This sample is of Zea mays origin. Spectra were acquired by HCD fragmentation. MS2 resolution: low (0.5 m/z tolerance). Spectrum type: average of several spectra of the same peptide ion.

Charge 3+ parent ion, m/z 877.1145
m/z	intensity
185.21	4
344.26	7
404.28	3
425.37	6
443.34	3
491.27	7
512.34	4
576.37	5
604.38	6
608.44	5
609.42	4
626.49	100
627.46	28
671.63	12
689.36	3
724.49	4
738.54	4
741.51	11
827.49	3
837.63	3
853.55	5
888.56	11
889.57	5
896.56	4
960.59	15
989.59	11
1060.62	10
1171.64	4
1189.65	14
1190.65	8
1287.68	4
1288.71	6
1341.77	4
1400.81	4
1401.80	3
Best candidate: DLDM[+15.9949]LLSRPGNLVEATFDPSPGLR
Confidence: 99%
PTMs: oxidation on M4
Formula: C114H185N31O38S
Theoretical neutral mass: 2628.3218 Da
Share of listed intensity explained: 84%
Backbone bonds with an ion: 11 of 23
Order taken from the database: D1-D3, L6-R8, P9-L12, P19-R24
Peak labels:
344.26,b3
425.37,y4-NH3
491.27,b4
512.34,y5-NH3
576.37,a5
604.38,b5
608.44,y6-H2O
626.49,y6
627.46,y6 iso1
671.63,b12++
724.49,y7-NH3
741.51,y7
888.56,y8
889.57,y8 iso1
960.59,b8
989.59,y9
1060.62,y10
1189.65,y11
1190.65,y11 iso1
1288.71,y12
1341.77,b12